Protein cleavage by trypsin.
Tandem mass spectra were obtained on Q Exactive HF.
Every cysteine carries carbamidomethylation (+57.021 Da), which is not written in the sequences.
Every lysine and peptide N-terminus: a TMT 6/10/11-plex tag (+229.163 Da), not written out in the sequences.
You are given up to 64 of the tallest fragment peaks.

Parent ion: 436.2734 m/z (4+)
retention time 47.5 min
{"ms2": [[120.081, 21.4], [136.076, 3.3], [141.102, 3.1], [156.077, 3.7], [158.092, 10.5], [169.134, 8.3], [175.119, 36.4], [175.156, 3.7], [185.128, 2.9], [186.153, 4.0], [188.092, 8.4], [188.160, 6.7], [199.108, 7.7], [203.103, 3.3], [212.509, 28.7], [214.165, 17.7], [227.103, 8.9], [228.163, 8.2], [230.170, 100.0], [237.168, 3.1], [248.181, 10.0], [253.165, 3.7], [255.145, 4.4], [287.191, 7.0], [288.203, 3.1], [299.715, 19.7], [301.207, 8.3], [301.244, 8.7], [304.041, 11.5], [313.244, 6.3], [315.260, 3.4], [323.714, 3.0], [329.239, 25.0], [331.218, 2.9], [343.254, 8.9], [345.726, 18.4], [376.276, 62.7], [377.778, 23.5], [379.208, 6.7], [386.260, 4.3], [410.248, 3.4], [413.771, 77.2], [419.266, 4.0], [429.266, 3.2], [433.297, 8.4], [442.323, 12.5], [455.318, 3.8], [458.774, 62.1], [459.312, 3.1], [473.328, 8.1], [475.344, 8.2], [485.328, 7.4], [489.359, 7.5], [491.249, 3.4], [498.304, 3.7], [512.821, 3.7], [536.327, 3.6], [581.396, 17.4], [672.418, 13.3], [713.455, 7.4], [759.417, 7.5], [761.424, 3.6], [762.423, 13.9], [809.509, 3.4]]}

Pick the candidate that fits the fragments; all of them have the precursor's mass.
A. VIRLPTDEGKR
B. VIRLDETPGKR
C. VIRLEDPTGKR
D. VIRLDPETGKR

Answer: D

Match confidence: near certain
Identified fragments: y1-NH3 (158.092), y1 (175.119), whole tag (230.170), b3^2 (299.715), a1 (301.244), b1 (329.239), y4^2 (345.726), y5^2 (410.248), b5^2 (413.771), b2 (442.323), y6^2 (458.774), int(IRLD) (498.304), b3-NH3 (581.396), b5-NH3 (809.509)